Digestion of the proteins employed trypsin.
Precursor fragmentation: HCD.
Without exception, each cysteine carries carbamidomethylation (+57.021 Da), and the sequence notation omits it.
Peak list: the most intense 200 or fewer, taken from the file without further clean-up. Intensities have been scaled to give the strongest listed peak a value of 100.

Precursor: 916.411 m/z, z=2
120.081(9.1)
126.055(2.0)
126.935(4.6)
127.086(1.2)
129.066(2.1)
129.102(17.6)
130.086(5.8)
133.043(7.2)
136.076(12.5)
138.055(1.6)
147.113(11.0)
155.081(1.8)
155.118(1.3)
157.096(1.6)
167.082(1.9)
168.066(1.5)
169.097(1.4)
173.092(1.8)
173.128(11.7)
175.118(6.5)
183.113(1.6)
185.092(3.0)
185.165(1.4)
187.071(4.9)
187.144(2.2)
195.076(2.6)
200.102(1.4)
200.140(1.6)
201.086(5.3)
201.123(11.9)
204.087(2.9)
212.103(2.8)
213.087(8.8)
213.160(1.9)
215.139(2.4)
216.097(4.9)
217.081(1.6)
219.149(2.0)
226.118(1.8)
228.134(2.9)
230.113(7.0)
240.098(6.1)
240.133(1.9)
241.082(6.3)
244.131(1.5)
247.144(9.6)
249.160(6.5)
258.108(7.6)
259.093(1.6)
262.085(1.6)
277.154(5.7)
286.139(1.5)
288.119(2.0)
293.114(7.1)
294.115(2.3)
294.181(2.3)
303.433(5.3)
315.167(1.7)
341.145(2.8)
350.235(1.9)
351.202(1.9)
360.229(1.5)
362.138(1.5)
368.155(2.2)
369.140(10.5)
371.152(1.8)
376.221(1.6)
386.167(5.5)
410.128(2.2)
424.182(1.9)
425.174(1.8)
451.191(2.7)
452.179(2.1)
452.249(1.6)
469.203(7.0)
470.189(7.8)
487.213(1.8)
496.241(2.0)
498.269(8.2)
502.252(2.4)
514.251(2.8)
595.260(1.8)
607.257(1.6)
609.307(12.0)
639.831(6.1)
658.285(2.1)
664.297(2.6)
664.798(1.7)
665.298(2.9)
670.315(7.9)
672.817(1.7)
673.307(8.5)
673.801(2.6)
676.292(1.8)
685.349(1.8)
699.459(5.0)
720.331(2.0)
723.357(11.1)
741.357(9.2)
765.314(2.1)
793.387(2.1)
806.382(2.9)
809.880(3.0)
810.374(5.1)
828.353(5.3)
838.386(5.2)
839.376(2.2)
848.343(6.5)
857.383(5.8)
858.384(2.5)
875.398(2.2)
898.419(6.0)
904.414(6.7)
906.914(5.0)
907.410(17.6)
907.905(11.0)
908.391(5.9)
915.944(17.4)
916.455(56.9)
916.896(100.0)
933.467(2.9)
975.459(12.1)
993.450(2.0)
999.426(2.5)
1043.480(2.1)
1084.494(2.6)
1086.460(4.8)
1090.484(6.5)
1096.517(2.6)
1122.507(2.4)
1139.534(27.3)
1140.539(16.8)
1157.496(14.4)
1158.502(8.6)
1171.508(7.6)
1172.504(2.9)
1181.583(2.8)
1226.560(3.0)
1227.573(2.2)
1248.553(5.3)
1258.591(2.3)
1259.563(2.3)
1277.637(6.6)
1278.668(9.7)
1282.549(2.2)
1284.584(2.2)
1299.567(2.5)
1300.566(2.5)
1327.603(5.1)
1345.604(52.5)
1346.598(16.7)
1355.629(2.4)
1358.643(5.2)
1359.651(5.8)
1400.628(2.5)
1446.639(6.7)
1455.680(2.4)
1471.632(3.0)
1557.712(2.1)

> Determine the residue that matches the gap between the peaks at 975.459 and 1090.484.
Gap: 115.025 | Match: aspartate (D) | Residue mass: 115.027

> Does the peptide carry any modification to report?
The answer is no.

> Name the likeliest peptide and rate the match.
QEQTPGTDAYAGDFGFK
Probability: 99%
Alternative assignments: none

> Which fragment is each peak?
1345.604 [y(13)], 907.410 [parent-H2O++], 129.102 [y(1)-H2O], 1346.598 [y(13) isotope], 136.076 [immonium Y], 975.459 [y(9)], 907.905 [parent-H2O++ isotope], 147.113 [y(1)], 369.140 [b(3)-NH3], 741.357 [y(7)], 120.081 [immonium F], 673.307 [y(13)++], 498.269 [y(4)], 670.315 [y(6)], 470.189 [b(4)-NH3], 258.108 [b(2)], 230.113 [a(2)], 469.203 [b(4)-H2O], 904.414 [y(8)], 1090.484 [y(10)], 241.082 [b(2)-NH3], 240.098 [b(2)-H2O], 130.086 [y(1)-NH3], 277.154 [y(2)-NH3], 386.167 [b(3)], 1248.553 [y(12)], 1327.603 [y(13)-H2O], 187.071 [internal DA], 664.297 [y(13)-H2O++], 294.181 [y(2)], 368.155 [b(3)-H2O], 129.066 [internal AG], 288.119 [internal TDA], 351.202 [y(3)], 487.213 [b(4)], 155.081 [internal PG], 664.798 [y(13)-H2O++ isotope], 217.081 [internal TD], 127.086 [internal PG-CO]

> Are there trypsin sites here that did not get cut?
None.

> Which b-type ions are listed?
b2, b3 and b4.